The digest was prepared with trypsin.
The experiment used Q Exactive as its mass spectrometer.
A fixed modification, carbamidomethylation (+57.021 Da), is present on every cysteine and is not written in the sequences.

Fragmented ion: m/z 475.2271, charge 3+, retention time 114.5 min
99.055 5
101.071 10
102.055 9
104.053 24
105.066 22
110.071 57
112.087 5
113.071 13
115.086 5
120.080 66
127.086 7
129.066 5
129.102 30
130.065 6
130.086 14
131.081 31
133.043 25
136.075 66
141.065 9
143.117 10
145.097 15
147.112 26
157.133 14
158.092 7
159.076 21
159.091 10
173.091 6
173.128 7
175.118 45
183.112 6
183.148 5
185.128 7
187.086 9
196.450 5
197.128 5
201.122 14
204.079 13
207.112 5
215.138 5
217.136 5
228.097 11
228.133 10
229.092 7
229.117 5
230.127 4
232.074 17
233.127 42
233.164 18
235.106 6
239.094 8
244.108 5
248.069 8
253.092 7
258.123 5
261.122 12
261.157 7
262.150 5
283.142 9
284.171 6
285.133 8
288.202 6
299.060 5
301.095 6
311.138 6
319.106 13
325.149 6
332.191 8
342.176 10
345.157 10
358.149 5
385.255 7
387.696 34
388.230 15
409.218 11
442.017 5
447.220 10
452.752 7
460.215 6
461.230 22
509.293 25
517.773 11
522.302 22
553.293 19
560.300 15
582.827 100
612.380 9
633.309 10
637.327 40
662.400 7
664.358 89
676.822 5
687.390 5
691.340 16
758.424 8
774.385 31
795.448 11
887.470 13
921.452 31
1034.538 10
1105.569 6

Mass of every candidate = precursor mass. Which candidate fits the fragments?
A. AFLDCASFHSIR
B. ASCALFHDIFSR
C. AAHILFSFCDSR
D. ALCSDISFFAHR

Option B: ASCALFHDIFSR. Matched b and y ions per candidate: 6 for A, 17 for B, 4 for C and 4 for D.

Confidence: 90%
Interpreted peaks: immonium H = 110.07, immonium R-NH3 = 112.09, immonium F = 120.08, a2+ = 131.08, immonium C(cam) = 133.04, b2-H2O+ = 141.07, y1-NH3+ = 158.09, b2+ = 159.08, y1+ = 175.12, y2+ = 262.15, b3-H2O+ = 301.10, b3+ = 319.11, CAL internal = 345.16, y6++ = 387.70, y3+ = 409.22, y7++ = 461.23, y8++ = 517.77, y4+ = 522.30, y9++ = 553.29, y10++ = 633.31, y5+ = 637.33, y11++ = 676.82, y6+ = 774.39, y7+ = 921.45, y8+ = 1034.54, y9+ = 1105.57